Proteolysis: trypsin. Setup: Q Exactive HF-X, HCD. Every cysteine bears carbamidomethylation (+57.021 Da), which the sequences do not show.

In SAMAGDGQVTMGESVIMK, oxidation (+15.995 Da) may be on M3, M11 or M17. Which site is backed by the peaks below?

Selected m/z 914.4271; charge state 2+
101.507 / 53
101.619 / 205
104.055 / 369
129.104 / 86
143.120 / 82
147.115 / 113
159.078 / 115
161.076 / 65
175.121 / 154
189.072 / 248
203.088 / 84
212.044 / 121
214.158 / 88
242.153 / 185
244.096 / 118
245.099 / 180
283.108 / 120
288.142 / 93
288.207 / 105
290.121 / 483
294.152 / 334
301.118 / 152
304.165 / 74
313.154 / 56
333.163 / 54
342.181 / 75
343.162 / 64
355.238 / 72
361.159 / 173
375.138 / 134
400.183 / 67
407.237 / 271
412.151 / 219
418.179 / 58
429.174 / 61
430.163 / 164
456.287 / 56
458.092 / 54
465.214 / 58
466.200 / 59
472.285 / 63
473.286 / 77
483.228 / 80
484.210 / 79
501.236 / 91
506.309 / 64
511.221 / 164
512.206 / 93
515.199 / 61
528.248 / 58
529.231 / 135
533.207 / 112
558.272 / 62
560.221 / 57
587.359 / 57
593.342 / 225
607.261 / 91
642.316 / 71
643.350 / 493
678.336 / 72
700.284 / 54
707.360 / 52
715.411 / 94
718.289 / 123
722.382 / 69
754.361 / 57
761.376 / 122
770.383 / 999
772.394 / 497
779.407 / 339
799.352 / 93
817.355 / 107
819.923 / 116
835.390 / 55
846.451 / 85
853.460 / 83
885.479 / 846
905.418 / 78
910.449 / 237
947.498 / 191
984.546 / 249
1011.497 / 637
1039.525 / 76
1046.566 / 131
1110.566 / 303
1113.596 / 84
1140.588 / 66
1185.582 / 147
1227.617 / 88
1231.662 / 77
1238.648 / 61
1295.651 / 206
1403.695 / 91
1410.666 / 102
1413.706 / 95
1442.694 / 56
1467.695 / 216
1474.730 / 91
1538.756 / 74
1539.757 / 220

The peptide is SAMAGDGQVTMGESVIM[+15.9949]K; the site is M17. y2 at 294.152, y3 at 407.237 and y7 at 779.407 can be matched with the modification on M17, but not with it on M11. What is seen for b3 at 290.121, y7 at 779.407 and y9 at 1011.497 fits M17 and does not fit M3.

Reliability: near certain, 99%
Annotation:
| m/z | ion |
|---|---|
| 104.055 | imm(M) |
| 129.104 | y1-H2O |
| 147.115 | y1 |
| 159.078 | b2 |
| 244.096 | int. AGD |
| 290.121 | b3 |
| 294.152 | y2 |
| 301.118 | int. DGQ |
| 333.163 | a4 |
| 361.159 | b4 |
| 375.138 | int. MAGD |
| 407.237 | y3 |
| 418.179 | b5 |
| 506.309 | y4 |
| 515.199 | b6-H2O |
| 533.207 | b6 |
| 593.342 | y5 |
| 700.284 | b8-H2O |
| 715.411 | y7-CH4SO |
| 718.289 | b8 |
| 722.382 | y6 |
| 779.407 | y7 |
| 799.352 | b9-H2O |
| 817.355 | b9 |
| 835.390 | y16^2 |
| 846.451 | y8-CH4SO |
| 905.418 | precursor-H2O^2 |
| 910.449 | y8 |
| 947.498 | y9-CH4SO |
| 1011.497 | y9 |
| 1046.566 | y10-CH4SO |
| 1110.566 | y10 |
| 1295.651 | y12 |
| 1403.695 | y14-CH4SO |
| 1410.666 | y13 |
| 1467.695 | y14 |
| 1474.730 | y15-CH4SO |
| 1538.756 | y15 |
Probable co-eluting peptide: GMVPSGASTGEHEAVELR, 2+, precursor 913.96. Ions: y1 175.121, b2 189.072, b3 288.142, y2 288.207, y5 587.359, y7 853.460, y9 1039.525, y11 1227.617, y14 1442.694, y15 1539.757